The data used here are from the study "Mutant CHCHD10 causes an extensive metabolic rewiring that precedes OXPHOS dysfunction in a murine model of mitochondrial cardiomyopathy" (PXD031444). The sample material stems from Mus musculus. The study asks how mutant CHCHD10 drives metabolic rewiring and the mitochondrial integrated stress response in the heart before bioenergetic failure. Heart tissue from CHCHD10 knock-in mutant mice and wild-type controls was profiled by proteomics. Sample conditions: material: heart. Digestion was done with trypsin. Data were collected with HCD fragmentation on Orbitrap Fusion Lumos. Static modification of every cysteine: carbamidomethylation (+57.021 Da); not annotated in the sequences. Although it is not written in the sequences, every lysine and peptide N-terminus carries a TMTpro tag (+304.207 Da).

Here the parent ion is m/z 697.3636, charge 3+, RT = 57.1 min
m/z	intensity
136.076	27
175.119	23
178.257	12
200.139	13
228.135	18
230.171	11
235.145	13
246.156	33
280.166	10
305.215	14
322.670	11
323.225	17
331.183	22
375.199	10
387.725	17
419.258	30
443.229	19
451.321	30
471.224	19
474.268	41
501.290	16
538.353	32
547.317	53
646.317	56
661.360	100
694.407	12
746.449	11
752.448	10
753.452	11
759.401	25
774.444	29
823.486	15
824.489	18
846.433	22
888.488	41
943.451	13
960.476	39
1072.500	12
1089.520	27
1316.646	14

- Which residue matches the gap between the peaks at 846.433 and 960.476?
  Here the gap is 114.043, a match for asparagine (N) with its residue mass of 114.043.

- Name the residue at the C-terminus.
  Arginine (R).

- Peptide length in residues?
  16 residues in total.

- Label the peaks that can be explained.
  661.36: b3
646.32: y6
547.32: b2
474.27: y4
888.49: b5
960.48: y9
246.16: y2
419.26: b1
774.44: b4
1089.52: y10
759.40: y7
175.12: y1
846.43: y8
471.22: internal NLEN
228.14: internal NI
305.22: whole tag
1316.65: y12
200.14: internal NI-CO
943.45: y9-NH3
1072.50: y10-NH3
746.45: a4
375.20: y3

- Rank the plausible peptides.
  NQNINLENSLGDVEAR, confident, 99%

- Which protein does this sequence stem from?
  Keratin, type I cytoskeletal 18 (Krt18, P05784), residues 308 to 323.

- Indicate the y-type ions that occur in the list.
  y1, y2, y3, y4, y6, y7, y8, y9, y10 and y12.

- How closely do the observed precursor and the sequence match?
  Taking 697.3648 as the calculated m/z, the error equals -1.7 ppm.

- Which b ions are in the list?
  b1, b2, b3, b4 and b5.